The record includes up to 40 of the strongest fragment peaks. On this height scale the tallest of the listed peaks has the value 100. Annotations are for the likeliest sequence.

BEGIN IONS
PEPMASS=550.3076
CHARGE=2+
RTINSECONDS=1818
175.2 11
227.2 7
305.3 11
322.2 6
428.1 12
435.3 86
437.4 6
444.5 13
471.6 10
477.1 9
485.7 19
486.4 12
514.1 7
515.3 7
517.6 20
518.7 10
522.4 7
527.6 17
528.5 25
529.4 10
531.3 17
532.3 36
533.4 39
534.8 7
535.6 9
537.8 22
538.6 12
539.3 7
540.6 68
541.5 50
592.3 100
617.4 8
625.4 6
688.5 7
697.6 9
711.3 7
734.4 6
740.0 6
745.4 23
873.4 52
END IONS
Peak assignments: 617.4 y5 | 688.5 y6 | 745.4 y7 | 873.4 y9 | 437.4 y9++ | 227.2 b2
Plausible peptides:
- LLGAGANINEK, probability 90%
PTMs: none
Share of listed intensity explained: 13%
Observed mass: 1098.601 Da
Order taken from the database: G3-A4, N7-K11

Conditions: Sample origin: Magallana gigas. Recorded for this sample: material: gill mitochondria. Digestion enzyme: trypsin. The fragmentation method was CID. The fragment scans are low resolution (about ±0.5 m/z).